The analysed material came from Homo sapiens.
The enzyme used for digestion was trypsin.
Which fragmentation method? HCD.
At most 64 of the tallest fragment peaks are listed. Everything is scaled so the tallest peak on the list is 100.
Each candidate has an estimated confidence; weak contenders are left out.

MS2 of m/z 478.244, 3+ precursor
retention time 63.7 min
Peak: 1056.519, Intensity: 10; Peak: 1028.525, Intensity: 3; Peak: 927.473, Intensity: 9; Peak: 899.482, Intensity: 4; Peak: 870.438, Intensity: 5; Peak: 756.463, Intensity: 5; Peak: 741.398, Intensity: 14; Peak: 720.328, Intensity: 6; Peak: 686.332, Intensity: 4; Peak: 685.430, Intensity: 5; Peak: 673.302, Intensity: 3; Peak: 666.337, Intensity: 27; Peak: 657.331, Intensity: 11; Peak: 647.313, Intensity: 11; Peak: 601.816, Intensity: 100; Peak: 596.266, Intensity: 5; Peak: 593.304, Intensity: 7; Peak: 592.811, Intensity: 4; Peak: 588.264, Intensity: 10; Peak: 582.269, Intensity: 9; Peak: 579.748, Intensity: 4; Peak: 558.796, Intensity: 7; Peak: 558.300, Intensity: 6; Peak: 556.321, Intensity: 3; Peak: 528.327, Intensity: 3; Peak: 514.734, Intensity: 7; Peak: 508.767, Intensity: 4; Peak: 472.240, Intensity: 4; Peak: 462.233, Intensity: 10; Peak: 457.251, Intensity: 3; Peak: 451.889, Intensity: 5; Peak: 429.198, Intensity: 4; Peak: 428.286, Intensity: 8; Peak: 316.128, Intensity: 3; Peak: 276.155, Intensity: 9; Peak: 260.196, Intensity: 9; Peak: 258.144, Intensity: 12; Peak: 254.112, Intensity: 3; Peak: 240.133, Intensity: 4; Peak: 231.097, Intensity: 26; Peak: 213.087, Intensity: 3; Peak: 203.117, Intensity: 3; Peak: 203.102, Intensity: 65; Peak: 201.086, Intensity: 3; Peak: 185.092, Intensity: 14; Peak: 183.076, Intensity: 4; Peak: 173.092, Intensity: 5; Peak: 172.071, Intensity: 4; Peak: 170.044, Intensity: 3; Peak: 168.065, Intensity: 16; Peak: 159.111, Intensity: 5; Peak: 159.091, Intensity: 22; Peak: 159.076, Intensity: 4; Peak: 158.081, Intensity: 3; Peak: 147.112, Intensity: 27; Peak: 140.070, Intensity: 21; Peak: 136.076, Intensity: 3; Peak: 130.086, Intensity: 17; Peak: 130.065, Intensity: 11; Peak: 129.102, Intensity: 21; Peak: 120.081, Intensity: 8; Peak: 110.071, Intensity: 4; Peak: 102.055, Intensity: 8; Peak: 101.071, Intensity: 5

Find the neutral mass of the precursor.
By the relation M = (m/z − 1.00728) × 3, M is 1431.710 Da.

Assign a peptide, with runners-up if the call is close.
TESVRNVGQWEK - high

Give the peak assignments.
101.071 imm. Q | 102.055 imm. E | 129.102 y1-H2O | 130.086 y1-NH3 | 147.112 y1 | 159.091 imm. W | 203.102 a2 | 213.087 b2-H2O | 231.097 b2 | 258.144 y2-H2O | 276.155 y2 | 316.128 internal WE | 457.251 internal SVRN | 462.233 y3 | 472.240 parent-H2O+++ | 508.767 y8++ | 558.300 y9++ | 592.811 y10-H2O++ | 593.304 y10-NH3++ | 601.816 y10++ | 647.313 y5 | 657.331 y11-H2O++ | 666.337 y11++

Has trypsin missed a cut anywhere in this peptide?
Missed after R5; count 1.

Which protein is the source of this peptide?
11-beta-hydroxysteroid dehydrogenase type 2 (HSD11B2, P80365), residues 267 to 278.